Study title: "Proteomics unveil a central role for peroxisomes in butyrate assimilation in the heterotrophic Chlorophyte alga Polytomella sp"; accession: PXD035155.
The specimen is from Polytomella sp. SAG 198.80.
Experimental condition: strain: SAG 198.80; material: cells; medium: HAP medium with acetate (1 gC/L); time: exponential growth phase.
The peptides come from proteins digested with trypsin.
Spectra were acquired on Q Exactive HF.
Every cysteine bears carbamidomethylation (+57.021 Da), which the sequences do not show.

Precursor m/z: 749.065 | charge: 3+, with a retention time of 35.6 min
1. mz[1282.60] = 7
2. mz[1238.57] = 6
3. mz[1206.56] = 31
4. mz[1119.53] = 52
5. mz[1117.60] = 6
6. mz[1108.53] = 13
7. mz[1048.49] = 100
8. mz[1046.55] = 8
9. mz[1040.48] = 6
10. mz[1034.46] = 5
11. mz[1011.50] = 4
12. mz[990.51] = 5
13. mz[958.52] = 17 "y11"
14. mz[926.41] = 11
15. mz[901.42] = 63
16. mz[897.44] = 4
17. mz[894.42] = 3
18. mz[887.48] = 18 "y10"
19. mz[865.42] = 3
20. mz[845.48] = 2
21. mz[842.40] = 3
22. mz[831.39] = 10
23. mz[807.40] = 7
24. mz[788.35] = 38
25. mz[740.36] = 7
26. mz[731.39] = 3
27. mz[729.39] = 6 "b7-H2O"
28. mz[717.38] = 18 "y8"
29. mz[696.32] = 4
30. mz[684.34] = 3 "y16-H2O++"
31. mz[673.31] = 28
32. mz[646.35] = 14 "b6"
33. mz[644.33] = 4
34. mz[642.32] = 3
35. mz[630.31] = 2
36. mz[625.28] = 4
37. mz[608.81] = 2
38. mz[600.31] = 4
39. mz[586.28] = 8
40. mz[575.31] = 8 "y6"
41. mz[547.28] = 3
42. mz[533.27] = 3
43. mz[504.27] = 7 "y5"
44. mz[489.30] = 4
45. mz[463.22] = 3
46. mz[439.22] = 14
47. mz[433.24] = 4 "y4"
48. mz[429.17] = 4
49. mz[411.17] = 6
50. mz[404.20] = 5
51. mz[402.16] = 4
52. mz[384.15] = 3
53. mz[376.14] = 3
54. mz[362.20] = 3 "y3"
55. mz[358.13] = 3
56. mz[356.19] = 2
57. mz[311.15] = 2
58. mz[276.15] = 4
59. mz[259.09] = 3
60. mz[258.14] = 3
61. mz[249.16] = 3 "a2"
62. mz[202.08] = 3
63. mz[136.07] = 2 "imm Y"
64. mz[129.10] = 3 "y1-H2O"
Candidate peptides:
- IYAQAVTLGANNAAVAAAAAAQSK 0.90
Elemental formula: C97H161N29O32
Share of listed intensity explained: 17%
Source protein: ZN622/Rei1/Reh1 zinc finger C2H2-type domain-containing protein (PPAR00522_LOCUS10025, A0A7S0UW75)
Residues: 441-464
Likely also present: SSNSAFLDSFYEK (2+, m/z 747.84): y2 276.15, b4 376.14, y3 439.22, y4 586.28, y5 673.31, y7 901.42, y8 1048.49, y9 1119.53, y10 1206.56